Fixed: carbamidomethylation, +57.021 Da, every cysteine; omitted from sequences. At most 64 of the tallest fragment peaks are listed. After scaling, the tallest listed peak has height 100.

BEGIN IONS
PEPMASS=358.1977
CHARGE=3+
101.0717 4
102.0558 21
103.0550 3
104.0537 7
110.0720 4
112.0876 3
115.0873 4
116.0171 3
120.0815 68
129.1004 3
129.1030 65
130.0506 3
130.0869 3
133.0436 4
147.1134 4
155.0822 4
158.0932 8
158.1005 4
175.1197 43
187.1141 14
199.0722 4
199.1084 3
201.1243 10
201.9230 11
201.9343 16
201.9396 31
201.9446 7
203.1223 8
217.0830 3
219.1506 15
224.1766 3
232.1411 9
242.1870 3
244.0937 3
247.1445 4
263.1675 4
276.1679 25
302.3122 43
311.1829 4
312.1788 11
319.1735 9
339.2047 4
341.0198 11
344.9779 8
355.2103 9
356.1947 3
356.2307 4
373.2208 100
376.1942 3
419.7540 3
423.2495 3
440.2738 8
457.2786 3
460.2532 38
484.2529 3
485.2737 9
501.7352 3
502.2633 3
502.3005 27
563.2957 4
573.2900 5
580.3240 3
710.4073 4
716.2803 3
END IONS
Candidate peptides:
1) KLNEQSPTR | 99%
Mods: none
Calculated mass: 1071.5673 Da
Matched intensity: 39%
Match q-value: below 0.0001
Protein match: Vesicle-trafficking protein SEC22b (SEC22B, F1MLE8)
Location: 43-51
Annotation: immonium Q (101.0717), immonium E (102.0558), immonium R-NH3 (112.0876), y1-NH3 (158.0932), y1 (175.1197), y3²⁺ (187.1141), b2-H2O (224.1766), b2 (242.1870), y2 (276.1679), b3-NH3 (339.2047), y3-H2O (355.2103), y3-NH3 (356.1947), b3 (356.2307), y3 (373.2208), a4 (457.2786), y4 (460.2532), b4 (485.2737)

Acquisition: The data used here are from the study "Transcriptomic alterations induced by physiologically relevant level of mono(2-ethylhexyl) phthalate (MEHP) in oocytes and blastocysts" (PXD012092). The sample was obtained from Bos taurus. Sample details: material: in vitro matured oocytes (pool of 200). Proteolysis was carried out with trypsin. The spectra were recorded on Q Exactive.